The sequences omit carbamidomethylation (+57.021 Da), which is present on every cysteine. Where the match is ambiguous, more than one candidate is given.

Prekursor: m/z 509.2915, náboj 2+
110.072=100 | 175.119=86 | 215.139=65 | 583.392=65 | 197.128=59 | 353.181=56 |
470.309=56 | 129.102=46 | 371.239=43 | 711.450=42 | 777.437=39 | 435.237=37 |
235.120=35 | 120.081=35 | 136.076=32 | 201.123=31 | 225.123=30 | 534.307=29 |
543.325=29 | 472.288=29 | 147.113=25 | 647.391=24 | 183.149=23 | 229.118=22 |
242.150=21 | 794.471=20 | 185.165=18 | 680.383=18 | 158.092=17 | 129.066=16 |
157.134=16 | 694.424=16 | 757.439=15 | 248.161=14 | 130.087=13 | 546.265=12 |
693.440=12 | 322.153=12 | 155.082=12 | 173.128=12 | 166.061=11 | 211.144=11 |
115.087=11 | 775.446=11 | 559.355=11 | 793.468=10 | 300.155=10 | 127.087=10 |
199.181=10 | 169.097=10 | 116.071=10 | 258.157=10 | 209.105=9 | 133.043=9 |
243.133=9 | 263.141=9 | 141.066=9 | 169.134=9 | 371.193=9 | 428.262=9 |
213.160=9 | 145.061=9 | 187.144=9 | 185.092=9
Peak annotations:
175.119 y1 +R
322.153 y2 +M[Oxidation]
435.237 y3 +I
534.307 y4 +V
647.391 y5 +L
775.446 y6 +Q
243.133 b2 +EL
371.193 b3 +Q
158.092 y1-NH3
258.157 y2-CH4SO
371.239 y3-CH4SO
470.309 y4-CH4SO
583.392 y5-CH4SO
711.450 y6-CH4SO
225.123 b2-H2O
353.181 b3-H2O
215.139 a2
Leading candidate: ELQLVIM[Oxidation]R
Posterior probability: 99%
Modified residues: oxidation on M7 | Calculated monoisotopic mass: 1016.5689 Da | Precursor mass error: -0.4 ppm | Backbone bonds with an ion: 6 of 7 | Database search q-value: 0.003 | Order not shown by the fragments: E1-L2

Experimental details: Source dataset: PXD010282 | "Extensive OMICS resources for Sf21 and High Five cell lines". The study covers Spodoptera frugiperda and Trichoplusia ni. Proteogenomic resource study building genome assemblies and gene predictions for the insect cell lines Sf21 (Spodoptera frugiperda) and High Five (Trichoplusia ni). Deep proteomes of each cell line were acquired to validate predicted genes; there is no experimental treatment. The sample: strain: Sf21; material: cells; extract: tryptic peptides, high pH reversed-phase prefractionated; method: MaxQuant Andromeda peak list, HCD FTMS. Cleaved with trypsin. Note that fragments of known charge are reported as if singly charged.